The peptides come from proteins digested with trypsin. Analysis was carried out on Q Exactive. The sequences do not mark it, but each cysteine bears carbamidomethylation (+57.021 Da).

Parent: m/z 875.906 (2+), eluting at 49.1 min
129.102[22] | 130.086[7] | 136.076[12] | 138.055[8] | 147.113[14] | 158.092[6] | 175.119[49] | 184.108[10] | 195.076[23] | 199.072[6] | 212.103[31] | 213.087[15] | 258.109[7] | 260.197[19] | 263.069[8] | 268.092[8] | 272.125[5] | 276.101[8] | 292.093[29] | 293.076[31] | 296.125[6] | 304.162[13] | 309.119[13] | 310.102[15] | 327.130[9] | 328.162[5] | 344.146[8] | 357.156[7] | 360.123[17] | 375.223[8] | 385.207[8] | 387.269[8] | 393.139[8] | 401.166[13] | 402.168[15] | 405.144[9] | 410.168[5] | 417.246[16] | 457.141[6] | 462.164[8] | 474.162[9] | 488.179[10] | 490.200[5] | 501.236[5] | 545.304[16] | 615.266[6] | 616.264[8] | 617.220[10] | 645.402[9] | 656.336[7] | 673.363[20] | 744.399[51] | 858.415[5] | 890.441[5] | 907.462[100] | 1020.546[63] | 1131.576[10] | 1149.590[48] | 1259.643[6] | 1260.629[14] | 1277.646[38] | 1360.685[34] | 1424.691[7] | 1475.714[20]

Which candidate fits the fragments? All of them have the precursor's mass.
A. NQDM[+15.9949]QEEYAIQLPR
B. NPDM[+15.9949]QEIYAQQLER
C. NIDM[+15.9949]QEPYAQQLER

NPDM[+15.9949]QEIYAQQLER, choice B. b and y ion matches: 1 for A, 14 for B and 8 for C.

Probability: 0.99
Peak annotations:
m/z 136.076: immonium Y
m/z 158.092: y1-NH3
m/z 175.119: y1
m/z 184.108: a2
m/z 195.076: b2-NH3
m/z 212.103: b2
m/z 213.087: int. PD
m/z 258.109: int. QE
m/z 263.069: int. DM[+15.9949]
m/z 276.101: int. M[+15.9949]Q
m/z 304.162: y2
m/z 309.119: b3-H2O
m/z 310.102: b3-NH3
m/z 327.130: b3
m/z 328.162: int. AQQ
m/z 360.123: int. PDM[+15.9949]
m/z 405.144: int. M[+15.9949]QE
m/z 410.168: b4-CH4SO
m/z 417.246: y3
m/z 457.141: b4-NH3
m/z 474.162: b4
m/z 488.179: int. PDM[+15.9949]Q
m/z 545.304: y4
m/z 617.220: int. PDM[+15.9949]QE
m/z 656.336: y5-NH3
m/z 673.363: y5
m/z 744.399: y6
m/z 890.441: y7-NH3
m/z 907.462: y7
m/z 1020.546: y8
m/z 1131.576: y9-H2O
m/z 1149.590: y9
m/z 1259.643: y10-H2O
m/z 1260.629: y10-NH3
m/z 1277.646: y10
m/z 1360.685: y11-CH4SO
m/z 1424.691: y11
m/z 1475.714: y12-CH4SO